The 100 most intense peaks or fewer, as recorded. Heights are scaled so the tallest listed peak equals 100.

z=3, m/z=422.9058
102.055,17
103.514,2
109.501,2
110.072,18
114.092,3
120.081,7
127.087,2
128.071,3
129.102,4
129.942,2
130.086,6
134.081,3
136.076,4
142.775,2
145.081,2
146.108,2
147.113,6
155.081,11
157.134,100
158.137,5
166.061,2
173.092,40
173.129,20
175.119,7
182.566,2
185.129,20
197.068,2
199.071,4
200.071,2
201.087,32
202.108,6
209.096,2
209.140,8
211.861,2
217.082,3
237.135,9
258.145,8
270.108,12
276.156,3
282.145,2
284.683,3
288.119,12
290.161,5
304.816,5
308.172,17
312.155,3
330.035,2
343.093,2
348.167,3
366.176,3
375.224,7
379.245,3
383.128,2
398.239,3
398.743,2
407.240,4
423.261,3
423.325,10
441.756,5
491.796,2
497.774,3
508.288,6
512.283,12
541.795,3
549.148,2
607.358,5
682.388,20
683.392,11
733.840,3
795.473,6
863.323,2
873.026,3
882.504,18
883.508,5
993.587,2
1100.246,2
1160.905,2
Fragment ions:
y1: 147.113
y2: 276.156
y3: 375.224
y4: 512.283
y6: 682.388
y7: 795.473
y7++: 398.239
y8: 882.504
y8++: 441.756
y10++: 541.795
b2: 185.129
y1-H2O: 129.102
y1-NH3: 130.086
y2-H2O: 258.145
y5-H2O: 607.358
a2: 157.134
int. AE-CO: 173.092
int. ES-H2O: 199.071
int. AE: 201.087
int. HV-CO: 209.140
int. ES: 217.082
int. HV: 237.135
int. AES-H2O: 270.108
int. AES: 288.119
int. GIH: 308.172
int. HVE-H2O: 348.167
int. HVE: 366.176
int. GIHV: 407.240
E immonium: 102.055
H immonium: 110.072
a2 M+1: 158.137
y7++ M+1: 398.743
y6 M+1: 683.392
y8 M+1: 883.508
Best match: AIAESIGIHVEK
Est. probability: 0.99
Modifications: none
Molecular formula: C56H95N15O18
Monoisotopic mass: 1265.6980 Da
Mass error: -1.9 ppm
Bond coverage: 8 of 11
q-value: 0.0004
From protein: Lysine--tRNA ligase (lysS, P0A8N3)

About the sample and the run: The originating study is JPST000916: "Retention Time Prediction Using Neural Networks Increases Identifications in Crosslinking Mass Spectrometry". Organism(s): Escherichia coli. E. coli K-12 lysate SEC-fractionated, crosslinked with DSS, pooled, reduced/alkylated, LysC/trypsin digested, SCX and hSAX fractionated; nano-RP C18 50 cm LC, Q Exactive HF (or Fusion Lumos), top10 stepped-HCD, precursors z=3-6. Experimental condition: strain: K-12 BW25113; material: cell lysate (soluble high molecular weight proteome); treatment: crosslinked with disuccinimidyl suberate; extract: SEC fractions pooled, SCX and hSAX fractionation; fraction: SCX 18, hSAX 10. Protease for the digest: trypsin.